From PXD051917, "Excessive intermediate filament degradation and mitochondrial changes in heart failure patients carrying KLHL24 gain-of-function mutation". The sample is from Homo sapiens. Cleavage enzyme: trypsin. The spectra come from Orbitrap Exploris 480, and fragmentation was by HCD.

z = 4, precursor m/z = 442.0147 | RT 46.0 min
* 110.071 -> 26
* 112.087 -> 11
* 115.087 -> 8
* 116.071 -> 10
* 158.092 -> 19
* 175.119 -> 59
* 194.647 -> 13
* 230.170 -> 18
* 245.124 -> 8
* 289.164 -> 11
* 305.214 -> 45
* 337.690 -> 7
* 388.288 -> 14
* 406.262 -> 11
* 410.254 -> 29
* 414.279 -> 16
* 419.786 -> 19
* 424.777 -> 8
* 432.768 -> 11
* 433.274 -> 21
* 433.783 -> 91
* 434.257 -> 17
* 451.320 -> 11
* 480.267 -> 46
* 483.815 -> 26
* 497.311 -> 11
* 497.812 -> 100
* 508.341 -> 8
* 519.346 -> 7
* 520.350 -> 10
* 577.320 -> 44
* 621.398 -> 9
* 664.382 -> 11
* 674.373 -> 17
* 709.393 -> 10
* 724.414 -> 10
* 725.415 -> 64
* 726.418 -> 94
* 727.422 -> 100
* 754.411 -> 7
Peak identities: imm H 110.071; imm R-NH3 112.087; y1-NH3 158.092; y1 175.119; y5^2 289.164; whole tag 305.214; y6^2 337.690; a1 406.262; b2-H2O^2 424.777; b2^2 433.783; b1 434.257; y4 480.267; b3^2 497.812; y5 577.320; y6 674.373
Peptide call: [+304.2071]-EK[+304.2071]QPPPPAHR (prob. 0.99)
Modifications: a TMTpro tag on the N-terminus and a TMTpro tag on K2
Chemical formula: C67[13C]14H131N19[15N]4O20
Theoretical neutral mass: 1764.0292 Da
Mass error: +0.3 ppm
Explained intensity: 48%
Bond coverage: 7 of 9
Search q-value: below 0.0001
Source protein: Interferon regulatory factor 2-binding protein 2 (IRF2BP2, Q7Z5L9)
Species: Homo sapiens
Measured neutral mass: 1764.030 Da